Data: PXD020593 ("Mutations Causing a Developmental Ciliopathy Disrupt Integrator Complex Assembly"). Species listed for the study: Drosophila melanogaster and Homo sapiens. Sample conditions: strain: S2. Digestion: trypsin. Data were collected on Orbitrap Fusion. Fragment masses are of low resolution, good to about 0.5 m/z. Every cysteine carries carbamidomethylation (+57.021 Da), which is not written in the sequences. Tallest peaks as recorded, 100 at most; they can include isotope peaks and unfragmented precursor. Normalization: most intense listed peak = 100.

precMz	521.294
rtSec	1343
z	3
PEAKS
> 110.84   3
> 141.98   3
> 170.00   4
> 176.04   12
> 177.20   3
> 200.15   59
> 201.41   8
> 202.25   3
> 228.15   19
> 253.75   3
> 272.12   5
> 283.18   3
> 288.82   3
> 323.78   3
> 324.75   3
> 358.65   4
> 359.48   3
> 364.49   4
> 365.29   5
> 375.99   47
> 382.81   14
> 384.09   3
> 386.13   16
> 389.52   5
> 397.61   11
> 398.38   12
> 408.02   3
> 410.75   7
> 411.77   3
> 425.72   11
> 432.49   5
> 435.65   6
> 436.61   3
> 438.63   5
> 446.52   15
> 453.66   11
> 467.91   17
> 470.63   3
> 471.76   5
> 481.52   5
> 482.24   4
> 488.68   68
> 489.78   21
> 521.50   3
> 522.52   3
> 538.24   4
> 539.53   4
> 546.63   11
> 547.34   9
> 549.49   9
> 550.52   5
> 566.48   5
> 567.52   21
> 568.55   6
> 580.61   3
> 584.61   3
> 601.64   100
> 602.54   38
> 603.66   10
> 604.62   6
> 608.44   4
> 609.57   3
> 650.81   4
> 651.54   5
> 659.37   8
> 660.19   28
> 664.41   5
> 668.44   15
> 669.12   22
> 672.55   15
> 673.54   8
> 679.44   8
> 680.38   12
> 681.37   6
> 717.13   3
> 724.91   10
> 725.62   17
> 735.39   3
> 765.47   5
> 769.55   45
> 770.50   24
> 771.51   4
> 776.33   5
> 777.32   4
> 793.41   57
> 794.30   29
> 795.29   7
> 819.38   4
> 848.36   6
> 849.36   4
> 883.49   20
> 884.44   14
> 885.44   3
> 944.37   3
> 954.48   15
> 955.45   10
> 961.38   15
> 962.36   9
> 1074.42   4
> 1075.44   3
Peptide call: LIEDHANPALLSLR
Estimated probability: 0.99
Alternatives: none close
Modifications: none
Formula: C69H116N20O21
Calculated mass: 1560.8624 Da
Bonds covered: 9 of 13
Annotation: 601.64: y5 | 488.68: y4 | 793.41: b7 | 769.55: y7 | 602.54: y5 iso1 | 794.30: b7 iso1 | 770.50: y7 iso1 | 489.78: y4 iso1 | 883.49: y8 | 954.48: y9 | 672.55: y6 | 961.38: b9 | 668.44: y12(2+) | 884.44: y8 iso1 | 546.63: y10(2+) | 955.45: y9 iso1 | 724.91: y13(2+) | 962.36: b9 iso1 | 679.44: b6 | 673.54: y6 iso1 | 608.44: b5